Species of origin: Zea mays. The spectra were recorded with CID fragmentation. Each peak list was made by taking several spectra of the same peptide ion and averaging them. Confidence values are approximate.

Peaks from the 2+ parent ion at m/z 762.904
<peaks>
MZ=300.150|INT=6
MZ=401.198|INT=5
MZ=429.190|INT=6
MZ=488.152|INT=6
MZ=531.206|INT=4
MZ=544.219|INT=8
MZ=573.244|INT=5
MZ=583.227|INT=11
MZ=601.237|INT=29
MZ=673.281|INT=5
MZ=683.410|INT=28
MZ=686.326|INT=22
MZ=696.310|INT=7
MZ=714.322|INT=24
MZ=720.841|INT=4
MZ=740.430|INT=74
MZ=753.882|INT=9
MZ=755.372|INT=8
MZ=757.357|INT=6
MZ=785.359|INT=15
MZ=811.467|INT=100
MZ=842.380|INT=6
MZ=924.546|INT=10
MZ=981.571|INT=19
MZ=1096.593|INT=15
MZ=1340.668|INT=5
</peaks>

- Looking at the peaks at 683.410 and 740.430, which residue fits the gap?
  Difference 57.020, in line with glycine (G) (residue mass 57.021).

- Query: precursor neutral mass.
  Neutral mass: 1523.793 Da; formula: (m/z − 1.00728) × 2.

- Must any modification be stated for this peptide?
  No reportable modification.

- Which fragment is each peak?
  683.41,y_6
740.43,y_7 +G
811.47,y_8 +A
924.55,y_9 +I
981.57,y_10 +G
1096.59,y_11 +D
1340.67,y_13 +DE
300.15,b_3 +ALD
429.19,b_4 +E
544.22,b_5 +D
601.24,b_6 +G
714.32,b_7 +I
785.36,b_8 +A
842.38,b_9 +G
583.23,b_6-H2O
696.31,b_7-H2O
401.20,a_4
573.24,a_6
686.33,a_7
757.36,a_8
753.88,parent-H2O^2+

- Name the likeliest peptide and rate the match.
  ALDEDGIAGPGQIIR (secure)

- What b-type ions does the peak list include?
  b3, b4, b5, b6, b7, b8 and b9.

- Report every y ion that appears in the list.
  y6, y7, y8, y9, y10, y11 and y13.

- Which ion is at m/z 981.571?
  m/z 981.571 corresponds to y_10, i.e. the last 10 residues (GIAGPGQIIR), charge 1+.

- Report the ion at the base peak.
  The peak at m/z 811.467 is assigned to y_8, which represents the last 8 residues (AGPGQIIR), charge 1+.